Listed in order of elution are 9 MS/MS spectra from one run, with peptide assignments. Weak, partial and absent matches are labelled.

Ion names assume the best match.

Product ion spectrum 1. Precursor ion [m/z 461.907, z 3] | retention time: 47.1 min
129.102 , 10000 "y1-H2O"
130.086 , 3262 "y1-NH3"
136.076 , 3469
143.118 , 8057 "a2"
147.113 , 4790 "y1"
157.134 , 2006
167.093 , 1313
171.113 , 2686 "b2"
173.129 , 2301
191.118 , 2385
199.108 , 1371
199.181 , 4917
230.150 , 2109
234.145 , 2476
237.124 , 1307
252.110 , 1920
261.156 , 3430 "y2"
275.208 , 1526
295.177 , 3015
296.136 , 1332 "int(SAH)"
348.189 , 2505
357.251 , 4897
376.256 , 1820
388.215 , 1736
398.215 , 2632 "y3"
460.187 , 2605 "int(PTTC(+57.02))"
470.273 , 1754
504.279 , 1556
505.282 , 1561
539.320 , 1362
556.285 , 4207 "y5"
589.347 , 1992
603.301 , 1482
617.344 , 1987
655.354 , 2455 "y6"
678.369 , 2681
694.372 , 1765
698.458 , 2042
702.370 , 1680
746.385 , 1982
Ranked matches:
* GIPTTC(+57.02)VVSAHNK (0.99)
Intensity explained: 42%
Source protein: Glycerol-3-phosphate dehydrogenase [NAD(P)+] (gpsA, Q8RF18)
Protein positions: 146-158
Protein's organism: Fusobacterium nucleatum
Neutral mass: 1382.699 Da
Probable co-eluting peptide: AIREFETYTKK [z=3] - y2 275.208, y3 376.256, b4 470.273, y4 539.320, b5 617.344, b6 746.385

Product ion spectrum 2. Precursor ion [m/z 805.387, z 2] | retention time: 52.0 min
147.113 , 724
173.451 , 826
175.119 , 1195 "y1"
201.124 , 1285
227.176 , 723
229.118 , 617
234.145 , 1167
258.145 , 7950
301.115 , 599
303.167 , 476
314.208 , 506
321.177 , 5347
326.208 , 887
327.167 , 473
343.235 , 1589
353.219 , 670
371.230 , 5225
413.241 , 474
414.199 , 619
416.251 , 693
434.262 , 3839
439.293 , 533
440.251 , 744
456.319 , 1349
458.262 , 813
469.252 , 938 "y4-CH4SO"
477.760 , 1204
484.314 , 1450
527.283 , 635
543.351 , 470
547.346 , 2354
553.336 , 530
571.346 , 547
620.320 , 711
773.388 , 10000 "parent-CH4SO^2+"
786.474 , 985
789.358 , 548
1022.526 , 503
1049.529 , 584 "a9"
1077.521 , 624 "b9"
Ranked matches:
* ALYEDRESIPNM(+15.99)R (0.60)
* none of these (0.40)
Neutral mass: 1608.759 Da

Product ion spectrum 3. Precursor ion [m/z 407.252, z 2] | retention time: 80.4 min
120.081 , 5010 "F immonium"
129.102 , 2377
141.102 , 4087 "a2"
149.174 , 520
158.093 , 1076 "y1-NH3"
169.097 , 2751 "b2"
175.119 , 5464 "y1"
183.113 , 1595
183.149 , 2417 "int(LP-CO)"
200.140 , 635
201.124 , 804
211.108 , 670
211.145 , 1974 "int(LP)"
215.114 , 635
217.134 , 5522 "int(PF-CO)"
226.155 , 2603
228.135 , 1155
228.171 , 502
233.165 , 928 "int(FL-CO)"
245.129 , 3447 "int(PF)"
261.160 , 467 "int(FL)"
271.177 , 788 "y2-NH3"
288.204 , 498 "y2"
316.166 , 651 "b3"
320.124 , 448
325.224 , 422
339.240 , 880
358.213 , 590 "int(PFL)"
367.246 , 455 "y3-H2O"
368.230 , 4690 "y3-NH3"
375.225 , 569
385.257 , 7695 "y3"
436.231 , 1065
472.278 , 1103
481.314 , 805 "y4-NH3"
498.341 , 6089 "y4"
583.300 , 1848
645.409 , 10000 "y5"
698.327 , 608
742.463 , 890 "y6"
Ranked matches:
* APFLPIR (0.99)
Intensity explained: 78%
Source protein: Lon protease (lon, Q8RHK0)
Protein positions: 4-10
Protein's organism: Fusobacterium nucleatum
Neutral mass: 812.489 Da

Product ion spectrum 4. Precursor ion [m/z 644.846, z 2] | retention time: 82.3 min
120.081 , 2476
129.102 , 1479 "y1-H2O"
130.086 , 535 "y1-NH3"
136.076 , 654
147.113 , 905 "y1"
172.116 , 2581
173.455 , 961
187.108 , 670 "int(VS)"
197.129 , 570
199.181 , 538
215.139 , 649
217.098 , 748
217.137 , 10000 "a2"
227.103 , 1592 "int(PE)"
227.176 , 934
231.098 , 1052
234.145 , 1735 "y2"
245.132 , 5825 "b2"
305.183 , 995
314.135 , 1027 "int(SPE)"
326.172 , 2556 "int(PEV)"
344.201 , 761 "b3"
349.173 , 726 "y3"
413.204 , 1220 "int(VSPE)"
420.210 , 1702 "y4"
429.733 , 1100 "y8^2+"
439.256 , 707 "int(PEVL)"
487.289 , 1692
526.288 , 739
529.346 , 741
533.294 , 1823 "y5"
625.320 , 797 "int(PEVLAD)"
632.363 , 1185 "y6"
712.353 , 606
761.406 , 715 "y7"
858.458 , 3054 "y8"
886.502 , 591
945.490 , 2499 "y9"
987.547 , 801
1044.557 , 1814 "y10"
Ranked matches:
* MLVSPEVLADSK (0.99)
Intensity explained: 72%
Source protein: Peptide chain release factor 1 (prfA, Q8R5W0)
Protein positions: 26-37
Protein's organism: Fusobacterium nucleatum
Neutral mass: 1287.677 Da

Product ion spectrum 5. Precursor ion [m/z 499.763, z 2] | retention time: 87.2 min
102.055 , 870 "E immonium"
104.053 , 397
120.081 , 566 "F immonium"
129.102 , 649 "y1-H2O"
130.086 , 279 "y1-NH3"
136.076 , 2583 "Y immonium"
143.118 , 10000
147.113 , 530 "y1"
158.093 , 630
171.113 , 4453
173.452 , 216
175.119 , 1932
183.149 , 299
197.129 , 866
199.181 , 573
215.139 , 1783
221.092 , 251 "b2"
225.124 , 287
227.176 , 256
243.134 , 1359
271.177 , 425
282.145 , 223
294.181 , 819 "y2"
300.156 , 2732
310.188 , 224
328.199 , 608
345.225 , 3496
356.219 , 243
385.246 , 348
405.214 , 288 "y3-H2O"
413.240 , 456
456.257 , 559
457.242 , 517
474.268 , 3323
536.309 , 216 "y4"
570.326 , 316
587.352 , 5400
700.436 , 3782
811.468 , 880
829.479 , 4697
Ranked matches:
* YGIEIEFK (0.90)
Intensity explained: 12%
Source protein: CinA-like protein (FN1929, Q8RHR9)
Protein positions: 32-39
Protein's organism: Fusobacterium nucleatum
Neutral mass: 997.511 Da

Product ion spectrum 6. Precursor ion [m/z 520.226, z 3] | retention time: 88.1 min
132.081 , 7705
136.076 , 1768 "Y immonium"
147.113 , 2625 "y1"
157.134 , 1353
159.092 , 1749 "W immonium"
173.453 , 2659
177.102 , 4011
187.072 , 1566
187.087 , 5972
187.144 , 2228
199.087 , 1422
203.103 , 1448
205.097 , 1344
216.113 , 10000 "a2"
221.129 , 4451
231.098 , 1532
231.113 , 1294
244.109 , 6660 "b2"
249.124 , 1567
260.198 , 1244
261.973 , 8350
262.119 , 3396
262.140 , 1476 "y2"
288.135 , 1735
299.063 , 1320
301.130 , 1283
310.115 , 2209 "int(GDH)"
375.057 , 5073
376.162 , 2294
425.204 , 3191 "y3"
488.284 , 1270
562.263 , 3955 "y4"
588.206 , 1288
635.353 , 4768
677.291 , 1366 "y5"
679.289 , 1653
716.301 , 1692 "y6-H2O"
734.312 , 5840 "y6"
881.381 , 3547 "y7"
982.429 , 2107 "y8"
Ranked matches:
* GWEGFTFGDHYDK (0.99)
Intensity explained: 40%
Source protein: Rubredoxin (bcd, D5RDA0)
Protein positions: 189-201
Protein's organism: Fusobacterium nucleatum
Neutral mass: 1557.656 Da

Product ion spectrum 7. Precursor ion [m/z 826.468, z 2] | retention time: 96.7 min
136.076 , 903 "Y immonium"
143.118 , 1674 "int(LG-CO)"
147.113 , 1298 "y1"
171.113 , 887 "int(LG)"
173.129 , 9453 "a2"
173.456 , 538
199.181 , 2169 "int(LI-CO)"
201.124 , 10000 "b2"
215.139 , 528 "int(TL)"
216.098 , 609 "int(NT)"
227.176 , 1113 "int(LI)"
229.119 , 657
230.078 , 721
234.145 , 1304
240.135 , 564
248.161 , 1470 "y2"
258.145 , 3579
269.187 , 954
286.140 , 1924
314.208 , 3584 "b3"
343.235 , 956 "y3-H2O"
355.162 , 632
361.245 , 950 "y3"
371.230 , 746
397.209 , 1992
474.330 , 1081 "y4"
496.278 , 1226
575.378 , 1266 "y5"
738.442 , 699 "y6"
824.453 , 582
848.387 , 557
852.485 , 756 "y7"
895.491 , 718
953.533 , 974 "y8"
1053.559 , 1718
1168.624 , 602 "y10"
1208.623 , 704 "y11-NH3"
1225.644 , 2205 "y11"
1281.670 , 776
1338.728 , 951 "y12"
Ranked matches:
* SLILGNTTNYTLLTK (0.99)
Intensity explained: 70%
Source protein: POTRA domain protein, ShlB-type (tpsB2, D5RCX9)
Protein positions: 302-316
Protein's organism: Fusobacterium nucleatum
Neutral mass: 1650.921 Da

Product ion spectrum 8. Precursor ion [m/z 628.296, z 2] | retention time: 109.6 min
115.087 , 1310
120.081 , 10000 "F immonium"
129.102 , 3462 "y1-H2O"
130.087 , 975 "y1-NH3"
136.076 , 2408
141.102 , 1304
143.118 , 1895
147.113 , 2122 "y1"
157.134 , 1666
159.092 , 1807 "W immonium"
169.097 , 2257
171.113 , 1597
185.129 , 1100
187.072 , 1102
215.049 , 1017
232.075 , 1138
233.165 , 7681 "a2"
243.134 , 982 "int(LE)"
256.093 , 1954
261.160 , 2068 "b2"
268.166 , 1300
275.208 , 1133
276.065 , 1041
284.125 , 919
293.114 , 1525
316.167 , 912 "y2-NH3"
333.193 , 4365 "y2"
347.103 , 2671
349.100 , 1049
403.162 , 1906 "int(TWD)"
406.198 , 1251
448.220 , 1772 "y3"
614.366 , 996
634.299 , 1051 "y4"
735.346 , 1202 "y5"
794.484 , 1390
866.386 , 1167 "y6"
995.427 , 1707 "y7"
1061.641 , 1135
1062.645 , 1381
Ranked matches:
* FLEMTWDWK (0.50)
* FIEMTWDWK (0.50)
The sequence fits with Ile and with Leu.
Neutral mass: 1254.577 Da

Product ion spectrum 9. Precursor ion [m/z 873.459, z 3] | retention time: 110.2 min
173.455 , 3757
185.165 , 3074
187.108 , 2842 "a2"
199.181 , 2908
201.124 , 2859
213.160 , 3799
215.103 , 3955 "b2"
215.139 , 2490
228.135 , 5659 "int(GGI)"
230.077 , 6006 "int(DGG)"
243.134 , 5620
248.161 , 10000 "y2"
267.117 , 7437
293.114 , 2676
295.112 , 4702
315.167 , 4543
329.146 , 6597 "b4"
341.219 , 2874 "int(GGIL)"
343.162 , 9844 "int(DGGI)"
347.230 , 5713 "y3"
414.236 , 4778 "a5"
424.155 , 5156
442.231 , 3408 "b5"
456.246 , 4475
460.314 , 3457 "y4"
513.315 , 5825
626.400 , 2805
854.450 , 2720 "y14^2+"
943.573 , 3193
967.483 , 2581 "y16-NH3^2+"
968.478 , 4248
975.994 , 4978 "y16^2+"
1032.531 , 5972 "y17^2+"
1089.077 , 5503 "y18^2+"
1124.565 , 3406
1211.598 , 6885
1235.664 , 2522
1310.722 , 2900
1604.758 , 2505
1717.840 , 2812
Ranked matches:
* VDGGILIQDTDNRLYENLEIVTK (0.90)
Intensity explained: 49%
Source protein: Bifunctional purine biosynthesis protein PurH (purH, D5RA24)
Protein positions: 360-382
Protein's organism: Fusobacterium nucleatum
Neutral mass: 2617.355 Da

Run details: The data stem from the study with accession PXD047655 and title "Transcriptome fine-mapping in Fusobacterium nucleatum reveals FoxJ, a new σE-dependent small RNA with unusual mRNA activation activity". The sample was obtained from Fusobacterium nucleatum subsp. nucleatum ATCC 23726. Sample details: strain: ATCC 23726; material: cells; genome: NZ_CP028109.1. For digestion, trypsin was used. Data were collected with HCD fragmentation on Orbitrap Fusion.